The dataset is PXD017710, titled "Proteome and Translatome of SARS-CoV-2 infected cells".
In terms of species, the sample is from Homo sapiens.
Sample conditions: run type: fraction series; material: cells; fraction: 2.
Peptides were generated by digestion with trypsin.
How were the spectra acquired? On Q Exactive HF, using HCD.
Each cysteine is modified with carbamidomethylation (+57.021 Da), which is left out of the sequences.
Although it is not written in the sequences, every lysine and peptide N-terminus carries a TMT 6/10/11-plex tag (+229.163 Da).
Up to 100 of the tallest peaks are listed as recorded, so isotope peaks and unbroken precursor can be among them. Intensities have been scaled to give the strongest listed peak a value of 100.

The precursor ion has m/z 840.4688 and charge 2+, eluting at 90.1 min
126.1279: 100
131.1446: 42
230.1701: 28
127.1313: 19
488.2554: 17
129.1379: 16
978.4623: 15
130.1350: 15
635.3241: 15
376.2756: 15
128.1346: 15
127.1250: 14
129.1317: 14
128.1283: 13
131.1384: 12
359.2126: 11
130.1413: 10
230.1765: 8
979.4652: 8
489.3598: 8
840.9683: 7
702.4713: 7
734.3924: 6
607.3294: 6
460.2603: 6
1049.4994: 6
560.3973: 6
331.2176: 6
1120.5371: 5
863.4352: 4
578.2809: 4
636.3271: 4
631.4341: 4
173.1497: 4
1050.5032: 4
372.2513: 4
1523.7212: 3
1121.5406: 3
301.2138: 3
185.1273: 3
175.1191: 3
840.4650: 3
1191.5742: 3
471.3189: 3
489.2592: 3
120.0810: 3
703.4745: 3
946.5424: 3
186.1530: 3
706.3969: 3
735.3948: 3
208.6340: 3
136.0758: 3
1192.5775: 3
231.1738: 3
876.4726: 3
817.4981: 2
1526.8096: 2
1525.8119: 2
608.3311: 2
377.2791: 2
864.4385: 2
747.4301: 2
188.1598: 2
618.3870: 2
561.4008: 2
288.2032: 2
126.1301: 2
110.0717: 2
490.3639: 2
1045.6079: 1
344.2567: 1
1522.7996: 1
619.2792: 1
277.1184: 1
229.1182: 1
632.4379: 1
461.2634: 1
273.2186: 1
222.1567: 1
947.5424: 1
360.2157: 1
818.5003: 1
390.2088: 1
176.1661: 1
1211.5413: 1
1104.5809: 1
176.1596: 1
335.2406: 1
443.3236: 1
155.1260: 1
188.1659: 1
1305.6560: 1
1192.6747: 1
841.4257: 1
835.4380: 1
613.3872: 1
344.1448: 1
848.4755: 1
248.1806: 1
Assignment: EEFVEDAAALK
Conf.: almost certain, 99%
Other contenders: none
Mods: only the fixed ones
Calculated monoisotopic mass: 1678.9183 Da
Intensity explained: 86%
Backbone bonds with an ion: 10 of 10
Source protein: Protein unc-45 homolog A (UNC45A, Q9H3U1)
Position in protein: 562-572
Organism: Homo sapiens
Precursor neutral mass: 1678.923 Da
Peaks accounted for:
immonium F: 120.0810
reporter ion: 126.1279
reporter ion: 126.1301
reporter ion: 127.1250
reporter ion: 127.1313
reporter ion: 128.1283
reporter ion: 128.1346
reporter ion: 129.1317
reporter ion: 129.1379
reporter ion: 130.1350
reporter ion: 130.1413
reporter ion: 131.1384
reporter ion: 131.1446
int. AL: 185.1273
int. VE: 229.1182
tag ion: 230.1701
tag ion M+1: 231.1738
int. EF: 277.1184
a1: 331.2176
int. VED: 344.1448
b1: 359.2126
b1 M+1: 360.2157
y1: 376.2756
y1 M+1: 377.2791
a2: 460.2603
a2 M+1: 461.2634
b2: 488.2554
b2 M+1: 489.2592
y2: 489.3598
y2 M+1: 490.3639
y3: 560.3973
y3 M+1: 561.4008
a3: 607.3294
a3 M+1: 608.3311
y4: 631.4341
y4 M+1: 632.4379
b3: 635.3241
b3 M+1: 636.3271
y5: 702.4713
y5 M+1: 703.4745
a4: 706.3969
b4: 734.3924
b4 M+1: 735.3948
y6: 817.4981
y6 M+1: 818.5003
a5: 835.4380
p 2+: 840.4650
b5: 863.4352
b5 M+1: 864.4385
y7: 946.5424
y7 M+1: 947.5424
b6: 978.4623
b6 M+1: 979.4652
y8: 1045.6079
b7: 1049.4994
b7 M+1: 1050.5032
b8: 1120.5371
b8 M+1: 1121.5406
b9: 1191.5742
b9 M+1: 1192.5775
y9: 1192.6747